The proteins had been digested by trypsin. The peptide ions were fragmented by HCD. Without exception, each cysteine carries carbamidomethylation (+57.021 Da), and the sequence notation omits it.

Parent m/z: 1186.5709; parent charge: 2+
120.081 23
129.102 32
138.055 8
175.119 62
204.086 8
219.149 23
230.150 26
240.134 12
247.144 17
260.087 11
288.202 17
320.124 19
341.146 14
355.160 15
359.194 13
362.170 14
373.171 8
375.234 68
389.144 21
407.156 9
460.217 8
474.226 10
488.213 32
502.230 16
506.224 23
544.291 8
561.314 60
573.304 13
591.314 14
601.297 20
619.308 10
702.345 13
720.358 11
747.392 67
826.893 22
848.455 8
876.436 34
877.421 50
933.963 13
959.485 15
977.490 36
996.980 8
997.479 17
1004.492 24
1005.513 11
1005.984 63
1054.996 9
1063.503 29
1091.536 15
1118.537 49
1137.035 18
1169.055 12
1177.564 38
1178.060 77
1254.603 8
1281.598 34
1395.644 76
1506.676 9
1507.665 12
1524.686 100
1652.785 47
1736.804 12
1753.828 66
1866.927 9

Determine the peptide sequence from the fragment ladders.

A neutral mass of 2371.127 Da follows from the precursor at m/z 1186.5709 with charge 2+.

y ions read from the C-terminal end; the starting point is water plus a proton (19.018):
y1 175.119: +156.101 = R
y2 288.202: +113.083 = L/I
y3 375.234: +87.032 = S
y4 561.314: +186.080 = W
y5 747.392: +186.078 = W
y6 876.436: +129.044 = E
y7 1004.492: +128.056 = Q
y8 1118.537: +114.045 = N
y9 1281.598: +163.061 = Y
y10 1395.644: +114.046 = N
y11 1524.686: +129.042 = E
y12 1652.785: +128.099 = K
y13 1753.828: +101.043 = T
y14 1866.927: +113.099 = L/I
The last y ion falls 505.21 short of MH+, which corresponds to a stretch that the mass alone does not identify

The b series is read from the N-terminus and starts from a proton (1.007):
b2 247.144: +246.137 = a gap, perhaps F + V
b3 362.170: +115.026 = D
b5 506.224: +144.054 = a gap, perhaps G + S
b6 619.308: +113.084 = L/I
b7 720.358: +101.050 = T
b8 848.455: +128.097 = K
b9 977.490: +129.035 = E
b10 1091.536: +114.046 = N
b11 1254.603: +163.067 = Y

Together the steps give {246.137}D{144.054}LTKENYNQEWWSLR, with each open stretch written as its mass. L = Leu or Ile.

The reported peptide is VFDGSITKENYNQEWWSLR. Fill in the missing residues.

246.137: VF, 246.137 by calculation
144.054: GS, 144.053 by calculation
Whole peptide: calculated 2371.123 Da, measured 2371.127.

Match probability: 0.99
Fragment assignments: y11 (1524.686), p-17(2+) (1178.060), y10 (1395.644), y3 (375.234), y5 (747.392), y13 (1753.828), y16(2+) (1005.984), y1 (175.119), y4 (561.314), y13(2+) (877.421), y8 (1118.537), y12 (1652.785), p-18(2+) (1177.564), b9 (977.490), y9 (1281.598), y6 (876.436), b5-18 (488.213), y17(2+) (1063.503), internal TK (230.150), y7 (1004.492), a2 (219.149), b5 (506.224), immonium F (120.081), y12(2+) (826.893), internal ENY-18 (389.144), b6-18 (601.297), internal FDG (320.124), y18(2+) (1137.035), b2 (247.144), y2 (288.202), y16-17(2+) (997.479), b10 (1091.536), b9-18 (959.485), b3 (362.170), a6 (591.314), b7-18 (702.345), internal TKE (359.194), y14(2+) (933.963), y11-17 (1507.665), y13-17 (1736.804), b7 (720.358), internal DGS (260.087), b6 (619.308), y14 (1866.927), y17-17(2+) (1054.996), internal ENY (407.156), y11-18 (1506.676), y16-18(2+) (996.980), y4-17 (544.291), b11 (1254.603), b8 (848.455), internal DGSI (373.171)